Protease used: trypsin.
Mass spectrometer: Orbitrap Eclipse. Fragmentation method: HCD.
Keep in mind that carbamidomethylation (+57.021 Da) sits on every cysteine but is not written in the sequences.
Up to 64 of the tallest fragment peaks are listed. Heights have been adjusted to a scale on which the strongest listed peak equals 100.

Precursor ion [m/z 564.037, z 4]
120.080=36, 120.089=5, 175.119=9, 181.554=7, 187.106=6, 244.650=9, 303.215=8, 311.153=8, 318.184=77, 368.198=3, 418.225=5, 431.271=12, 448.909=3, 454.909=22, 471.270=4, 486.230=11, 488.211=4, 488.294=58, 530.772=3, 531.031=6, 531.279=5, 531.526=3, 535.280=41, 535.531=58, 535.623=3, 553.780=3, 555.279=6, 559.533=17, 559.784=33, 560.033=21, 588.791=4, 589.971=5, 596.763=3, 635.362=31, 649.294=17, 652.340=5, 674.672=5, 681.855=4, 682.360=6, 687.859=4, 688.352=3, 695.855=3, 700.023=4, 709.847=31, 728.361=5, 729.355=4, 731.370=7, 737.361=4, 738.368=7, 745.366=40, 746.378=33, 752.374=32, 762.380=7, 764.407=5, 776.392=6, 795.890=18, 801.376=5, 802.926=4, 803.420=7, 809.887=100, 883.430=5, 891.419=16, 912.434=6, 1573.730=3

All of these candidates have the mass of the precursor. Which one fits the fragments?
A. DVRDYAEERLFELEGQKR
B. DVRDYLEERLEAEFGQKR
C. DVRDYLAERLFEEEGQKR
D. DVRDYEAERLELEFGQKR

It's B: DVRDYLEERLEAEFGQKR. Number of matched b and y ions: 11 for A, 24 for B, 14 for C and 16 for D.

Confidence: 99%
Fragment ions: 175.119: y1, 303.215: y2, 431.271: y3, 488.294: y4, 244.650: y4(2+), 635.362: y5, 318.184: y5(2+), 764.407: y6, 418.225: y7(2+), 681.855: y11(2+), 454.909: y11(3+), 746.378: y12(2+), 802.926: y13(2+), 535.623: y13(3+), 589.971: y14(3+), 535.280: y17(4+), 486.230: b4, 649.294: b5, 762.380: b6, 891.419: b7, 588.791: b9(2+), 709.847: b11(2+), 745.366: b12(2+), 809.887: b13(2+), 883.430: b14(2+), 471.270: y4-NH3, 530.772: y9-NH3(2+), 801.376: b13-NH3(2+), 187.106: a2, 559.533: p-H2O(4+), 559.784: p-NH3(4+), 120.080: imm. F, 535.531: y17(4+) M+1, 560.033: p-NH3(4+) M+1, 803.420: y13(2+) M+1